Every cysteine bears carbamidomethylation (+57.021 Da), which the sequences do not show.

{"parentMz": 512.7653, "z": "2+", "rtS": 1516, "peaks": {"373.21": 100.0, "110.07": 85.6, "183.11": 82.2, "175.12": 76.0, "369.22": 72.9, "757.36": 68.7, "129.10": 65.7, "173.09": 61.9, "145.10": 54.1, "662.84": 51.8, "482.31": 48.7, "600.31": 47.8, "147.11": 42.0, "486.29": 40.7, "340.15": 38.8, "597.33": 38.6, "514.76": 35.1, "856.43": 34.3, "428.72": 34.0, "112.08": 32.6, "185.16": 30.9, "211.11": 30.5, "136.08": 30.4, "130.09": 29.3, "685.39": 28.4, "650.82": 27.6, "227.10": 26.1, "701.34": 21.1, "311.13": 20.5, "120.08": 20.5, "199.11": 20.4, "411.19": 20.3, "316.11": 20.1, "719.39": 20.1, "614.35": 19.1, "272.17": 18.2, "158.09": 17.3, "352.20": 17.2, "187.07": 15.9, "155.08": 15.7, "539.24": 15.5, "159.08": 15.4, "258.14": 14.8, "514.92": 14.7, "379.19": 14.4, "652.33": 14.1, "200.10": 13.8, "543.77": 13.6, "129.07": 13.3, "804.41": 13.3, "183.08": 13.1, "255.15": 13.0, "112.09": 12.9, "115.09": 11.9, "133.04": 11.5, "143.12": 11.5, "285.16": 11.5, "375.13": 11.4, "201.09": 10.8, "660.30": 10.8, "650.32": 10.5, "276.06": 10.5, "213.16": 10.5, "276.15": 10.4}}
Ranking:
1) [Glu->pyro-Glu]-EVEAQLPEK [75%]
Peak labels:
mz,ion
373.21,y3
183.11,a2
129.10,y1-H2O
147.11,y1
486.29,y4
340.15,b3
211.11,b2
130.09,y1-NH3
685.39,y6
411.19,b4
614.35,y5
539.24,b5
258.14,y2-H2O
652.33,b6
276.15,y2

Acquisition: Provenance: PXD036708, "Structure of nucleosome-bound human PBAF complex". Organism: Homo sapiens. PBAF (expressed in Expi293F cells) mixed 1:1 with acetylated nucleosome plus ADP-BeF3, cross-linked with DSS, acetone precipitated, reduced, alkylated, trypsin digested, C18 desalted; EASY-nLC, Q Exactive DDA, pLink2 analysis. Recorded for this sample: strain: Expi293F; material: purified recombinant PBAF complex bound to acetylated nucleosome; treatment: DSS cross-linking with ADP-BeF3. Digestion was done with trypsin. The peptide ions were fragmented by HCD; the mass spectrometer was Q Exactive.